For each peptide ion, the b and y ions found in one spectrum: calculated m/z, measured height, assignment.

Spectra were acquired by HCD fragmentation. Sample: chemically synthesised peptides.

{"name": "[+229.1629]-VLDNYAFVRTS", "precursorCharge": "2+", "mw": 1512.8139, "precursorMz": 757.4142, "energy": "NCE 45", "mass_to_charge": [106.050, 207.098, 329.239, 363.199, 442.323, 462.267, 479.243, 557.350, 609.336, 654.369, 671.393, 680.373, 834.456, 843.436, 905.493, 957.479, 1052.561, 1072.506, 1151.630, 1185.590], "rel": [2, 7, 81, 12, 24, 7, 2, 79, 6, 5, 100, 6, 43, 5, 28, 28, 5, 2, 3, 5], "ann": ["y1", "y2", "b1", "y3", "b2", "y4", "y8 2+", "b3", "y5", "b9 2+", "b4", "y6", "b5", "y7", "b6", "y8", "b7", "y9", "b8", "y10"]}

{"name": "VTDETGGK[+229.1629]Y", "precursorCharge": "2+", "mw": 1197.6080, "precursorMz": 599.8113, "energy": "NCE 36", "mass_to_charge": [182.081, 201.123, 316.150, 539.339, 596.361, 653.382, 754.430, 883.472, 998.499, 1099.547], "rel": [4, 17, 10, 14, 21, 100, 71, 19, 43, 8], "ann": ["y1", "b2", "b3", "y2", "y3", "y4", "y5", "y6", "y7", "y8"]}

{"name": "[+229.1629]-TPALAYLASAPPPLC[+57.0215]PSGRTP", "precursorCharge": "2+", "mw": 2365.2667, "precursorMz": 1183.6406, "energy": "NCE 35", "mass_to_charge": [331.218, 499.308, 517.273, 541.277, 589.803, 612.392, 614.326, 683.429, 774.356, 846.492, 959.576, 984.493, 1030.613, 1081.546, 1117.646, 1178.599, 1188.683, 1249.636, 1336.668, 1407.705, 1520.789, 1683.852, 1754.889], "rel": [70, 29, 3, 3, 4, 41, 16, 51, 11, 36, 35, 9, 26, 22, 25, 100, 13, 16, 19, 22, 12, 7, 5], "ann": ["b1", "b3", "y5", "y10 2+", "y11 2+", "b4", "y6", "b5", "y7", "b6", "b7", "y9", "b8", "y10", "b9", "y11", "b10", "y12", "y13", "y14", "y15", "y16", "y17"]}

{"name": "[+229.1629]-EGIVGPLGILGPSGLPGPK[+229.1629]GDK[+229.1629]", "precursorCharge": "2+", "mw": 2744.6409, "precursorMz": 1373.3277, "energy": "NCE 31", "mass_to_charge": [376.276, 416.234, 529.318, 548.324, 628.387, 685.408, 841.006, 895.545, 926.059, 952.567, 1002.635, 1031.127, 1059.638, 1065.651, 1109.172, 1156.709, 1178.735, 1185.693, 1194.225, 1235.756, 1326.815, 1510.899, 1567.921, 1589.946, 1681.005, 1851.110], "rel": [37, 5, 26, 5, 37, 16, 5, 16, 5, 16, 11, 11, 21, 37, 11, 100, 47, 21, 11, 26, 5, 21, 26, 26, 16, 5], "ann": ["y1", "b2", "b3", "y3", "b4", "b5", "y13 2+", "b7", "y15 2+", "b8", "y5", "y17 2+", "y18 2+", "b9", "y19 2+", "y7", "b10", "b21 2+", "y21 2+", "b11", "y9", "y11", "y12", "b15", "y13", "y15"]}

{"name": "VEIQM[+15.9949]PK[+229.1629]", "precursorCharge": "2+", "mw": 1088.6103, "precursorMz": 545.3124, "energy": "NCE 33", "mass_to_charge": [229.118, 342.202, 374.715, 376.276, 431.257, 470.261, 473.328, 617.296, 620.364, 748.422, 861.507], "rel": [33, 7, 11, 11, 6, 6, 100, 4, 22, 9, 4], "ann": ["b2", "b3", "y4 2+", "y1", "y5 2+", "b4", "y2", "b5", "y3", "y4", "y5"]}

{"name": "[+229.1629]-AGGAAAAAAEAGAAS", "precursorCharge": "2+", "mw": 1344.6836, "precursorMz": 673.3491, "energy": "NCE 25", "mass_to_charge": [177.087, 305.146, 376.183, 505.225, 557.324, 628.362, 699.399, 770.436, 841.473, 970.516, 1041.553, 1098.574, 1169.611], "rel": [15, 23, 23, 8, 15, 31, 69, 100, 69, 54, 31, 23, 8], "ann": ["y2", "y4", "y5", "y6", "b5", "b6", "b7", "b8", "b9", "b10", "b11", "b12", "b13"]}

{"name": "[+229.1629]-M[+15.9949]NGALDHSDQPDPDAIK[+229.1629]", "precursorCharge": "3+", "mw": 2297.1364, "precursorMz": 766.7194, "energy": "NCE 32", "mass_to_charge": [376.276, 377.206, 386.742, 489.360, 491.249, 492.742, 536.258, 556.811, 560.397, 593.772, 619.307, 657.801, 675.424, 706.327, 726.370, 763.841, 772.477, 783.883, 847.418, 869.881, 887.504, 905.399, 961.476, 961.941, 984.556, 1071.509, 1112.615, 1186.536, 1227.642], "rel": [29, 2, 15, 13, 1, 11, 13, 1, 34, 43, 5, 49, 7, 2, 4, 30, 100, 1, 21, 3, 9, 2, 1, 1, 47, 2, 2, 3, 4], "ann": ["y1", "b1", "y5 2+", "y2", "b2", "b7 2+", "b8 2+", "y8 2+", "y3", "b9 2+", "b4", "b10 2+", "y4", "b11 2+", "y11 2+", "b12 2+", "y5", "y12 2+", "b6", "b14 2+", "y6", "b15 2+", "y16 2+", "b16 2+", "y7", "b8", "y8", "b9", "y9"]}

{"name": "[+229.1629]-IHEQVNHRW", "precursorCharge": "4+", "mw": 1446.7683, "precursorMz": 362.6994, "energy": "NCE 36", "mass_to_charge": [205.097, 240.660, 249.632, 305.182, 343.254, 361.198, 369.211, 480.313, 498.257, 609.356, 612.300, 711.369, 737.414], "rel": [4, 32, 14, 20, 100, 31, 17, 59, 25, 34, 27, 13, 5], "ann": ["y1", "b2 2+", "y3 2+", "b3 2+", "b1", "y2", "b4 2+", "b2", "y3", "b3", "y4", "y5", "b4"]}

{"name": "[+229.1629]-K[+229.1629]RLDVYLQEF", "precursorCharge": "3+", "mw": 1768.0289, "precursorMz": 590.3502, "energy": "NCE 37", "mass_to_charge": [166.086, 295.129, 486.324, 535.858, 617.390, 673.932, 737.961, 802.482, 971.640, 1233.772, 1346.856], "rel": [40, 2, 62, 28, 100, 62, 51, 17, 2, 3, 5], "ann": ["y1", "y2", "b4 2+", "b5 2+", "b6 2+", "b7 2+", "b8 2+", "b9 2+", "b4", "b6", "b7"]}

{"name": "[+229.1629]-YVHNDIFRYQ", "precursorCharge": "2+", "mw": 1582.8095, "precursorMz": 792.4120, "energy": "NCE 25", "mass_to_charge": [147.076, 310.140, 393.234, 429.719, 466.241, 486.261, 492.302, 546.765, 613.309, 637.846, 719.377, 726.393, 743.404, 841.420, 858.431, 955.463, 971.515, 1092.522, 1191.591], "rel": [26, 13, 55, 10, 6, 9, 48, 6, 24, 68, 89, 100, 8, 12, 85, 20, 15, 43, 29], "ann": ["y1", "y2", "b1", "b5 2+", "y3", "b6 2+", "b2", "y8 2+", "y4", "b8 2+", "b9 2+", "y5", "b4", "y6", "b5", "y7", "b6", "y8", "y9"]}

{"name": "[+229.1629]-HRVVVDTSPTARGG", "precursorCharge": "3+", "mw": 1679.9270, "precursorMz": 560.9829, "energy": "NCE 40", "mass_to_charge": [133.061, 262.169, 279.653, 289.162, 311.703, 360.199, 361.237, 367.229, 410.771, 461.247, 468.285, 518.809, 558.299, 562.325, 610.851, 645.331, 657.860, 661.375, 696.893, 721.467, 746.379, 861.406, 935.562, 960.474, 1059.543, 1158.611], "rel": [6, 23, 11, 5, 9, 8, 18, 7, 10, 17, 100, 16, 60, 42, 5, 25, 4, 12, 4, 5, 87, 29, 7, 15, 8, 8], "ann": ["y2", "b2 2+", "y6 2+", "y3", "b3 2+", "y4", "b4 2+", "b1", "b5 2+", "y5", "b6 2+", "b7 2+", "y6", "b8 2+", "b9 2+", "y7", "y13 2+", "b10 2+", "b11 2+", "b4", "y8", "y9", "b6", "y10", "y11", "y12"]}

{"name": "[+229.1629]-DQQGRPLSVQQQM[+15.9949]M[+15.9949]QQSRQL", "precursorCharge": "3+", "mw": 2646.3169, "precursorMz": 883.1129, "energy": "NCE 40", "mass_to_charge": [260.160, 345.197, 407.722, 416.262, 473.256, 503.294, 512.790, 556.307, 601.314, 605.841, 631.352, 658.336, 669.870, 733.899, 759.411, 797.929, 814.437, 871.446, 1024.574], "rel": [10, 100, 59, 21, 45, 24, 14, 31, 34, 34, 21, 21, 86, 76, 31, 86, 24, 7, 10], "ann": ["y2", "b1", "b5 2+", "y3", "b2", "y4", "b7 2+", "b8 2+", "b3", "b9 2+", "y5", "b4", "b10 2+", "b11 2+", "y6", "b12 2+", "b5", "b13 2+", "b7"]}

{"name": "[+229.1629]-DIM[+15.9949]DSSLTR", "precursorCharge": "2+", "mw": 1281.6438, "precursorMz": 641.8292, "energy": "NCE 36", "mass_to_charge": [175.119, 276.167, 345.197, 389.251, 458.281, 476.283, 563.315, 605.317, 678.342, 720.344, 807.376, 894.408, 938.461, 1007.492, 1108.539], "rel": [44, 6, 53, 4, 20, 7, 100, 3, 12, 11, 4, 10, 3, 2, 3], "ann": ["y1", "y2", "b1", "y3", "b2", "y4", "y5", "b3", "y6", "b4", "b5", "b6", "y8", "b7", "b8"]}

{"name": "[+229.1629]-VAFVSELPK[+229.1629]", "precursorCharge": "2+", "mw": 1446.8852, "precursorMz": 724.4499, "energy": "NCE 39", "mass_to_charge": [329.239, 376.276, 400.276, 473.328, 547.344, 586.413, 646.413, 733.445, 802.487, 862.487, 901.556, 975.571, 1048.624, 1119.661], "rel": [41, 32, 44, 100, 37, 18, 23, 13, 20, 29, 7, 14, 6, 6], "ann": ["b1", "y1", "b2", "y2", "b3", "y3", "b4", "b5", "y5", "b6", "y6", "b7", "y7", "y8"]}